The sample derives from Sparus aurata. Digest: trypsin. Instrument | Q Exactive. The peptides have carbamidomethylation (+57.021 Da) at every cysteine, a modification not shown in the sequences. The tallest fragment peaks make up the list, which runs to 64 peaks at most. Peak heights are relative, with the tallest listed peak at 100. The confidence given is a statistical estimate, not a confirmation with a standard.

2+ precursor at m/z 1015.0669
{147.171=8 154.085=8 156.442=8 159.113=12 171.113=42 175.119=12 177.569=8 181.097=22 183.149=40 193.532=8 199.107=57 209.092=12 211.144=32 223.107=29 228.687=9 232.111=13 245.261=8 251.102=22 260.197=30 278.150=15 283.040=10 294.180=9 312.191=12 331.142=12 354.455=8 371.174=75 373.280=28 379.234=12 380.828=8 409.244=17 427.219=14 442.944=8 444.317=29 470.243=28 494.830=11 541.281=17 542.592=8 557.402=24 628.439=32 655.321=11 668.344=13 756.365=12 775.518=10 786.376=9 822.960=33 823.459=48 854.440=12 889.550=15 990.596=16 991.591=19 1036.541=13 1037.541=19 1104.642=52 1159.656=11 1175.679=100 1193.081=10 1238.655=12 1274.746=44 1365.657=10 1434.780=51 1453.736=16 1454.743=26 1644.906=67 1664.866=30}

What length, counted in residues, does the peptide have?
19 residues long.

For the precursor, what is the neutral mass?
The value is 2028.119 Da, the product of (m/z − 1.00728) and 2.

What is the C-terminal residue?
Lysine, K.

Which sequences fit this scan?
VSPTPLCVANTNFALALLK
Confidence: strong

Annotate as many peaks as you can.
a2 159.113, y2 260.197, int TPL-H2O 294.180, int TPL 312.191, int CVA 331.142, int PLC 371.174, y3 373.280, int PTPL 409.244, y4 444.317, int PLCV 470.243, int PLCVA 541.281, y5 557.402, y6 628.439, int PLCVAN 655.321, int PTPLCV 668.344, y15++ 822.960, y15++ M+1 823.459, b8 854.440, y8 889.550, y9 990.596, y9 M+1 991.591, y10 1104.642, y11 1175.679, y12 1274.746, y13 1434.780, y15 1644.906